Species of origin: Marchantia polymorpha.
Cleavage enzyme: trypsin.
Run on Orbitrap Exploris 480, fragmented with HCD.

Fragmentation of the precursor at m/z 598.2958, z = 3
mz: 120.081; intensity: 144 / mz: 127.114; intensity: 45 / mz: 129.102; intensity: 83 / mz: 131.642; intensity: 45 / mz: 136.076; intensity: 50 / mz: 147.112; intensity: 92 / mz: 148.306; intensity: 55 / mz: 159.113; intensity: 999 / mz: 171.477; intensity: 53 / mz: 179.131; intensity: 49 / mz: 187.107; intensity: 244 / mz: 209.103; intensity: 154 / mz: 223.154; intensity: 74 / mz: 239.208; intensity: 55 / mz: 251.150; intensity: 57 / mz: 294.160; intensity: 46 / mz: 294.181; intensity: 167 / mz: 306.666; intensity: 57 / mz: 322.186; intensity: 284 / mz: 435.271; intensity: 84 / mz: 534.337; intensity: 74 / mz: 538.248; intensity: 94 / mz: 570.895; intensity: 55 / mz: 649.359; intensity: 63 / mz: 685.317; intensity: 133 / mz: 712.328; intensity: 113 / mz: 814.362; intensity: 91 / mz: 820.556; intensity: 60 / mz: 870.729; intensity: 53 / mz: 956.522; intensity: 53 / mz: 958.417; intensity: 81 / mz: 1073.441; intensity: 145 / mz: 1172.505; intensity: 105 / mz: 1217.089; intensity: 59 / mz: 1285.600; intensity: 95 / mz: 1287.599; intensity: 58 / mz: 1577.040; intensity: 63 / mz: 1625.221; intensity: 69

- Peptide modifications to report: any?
  No, none to report.

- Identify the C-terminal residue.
  It is lysine (K).

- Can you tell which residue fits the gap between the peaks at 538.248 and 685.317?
  The interval measures 147.069 and matches phenylalanine (F), residue mass 147.068.

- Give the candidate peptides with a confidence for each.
  SVIAHLVDGSEFDEFK
Est. probability: 99%
Competing matches: none close

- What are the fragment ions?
  * 147.11 = y1
* 294.18 = y2
* 538.25 = y4
* 685.32 = y5
* 814.36 = y6
* 958.42 = y8
* 1073.44 = y9
* 1172.51 = y10
* 1285.60 = y11
* 187.11 = b2
* 129.10 = y1-H2O
* 159.11 = a2
* 209.10 = int(AH)
* 223.15 = int(HL-CO)
* 251.15 = int(HL)
* 322.19 = int(IAH)
* 435.27 = int(IAHL)
* 120.08 = Imm-F

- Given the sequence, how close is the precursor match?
  The calculated value is m/z 598.2966, and the resulting error is -1.3 ppm.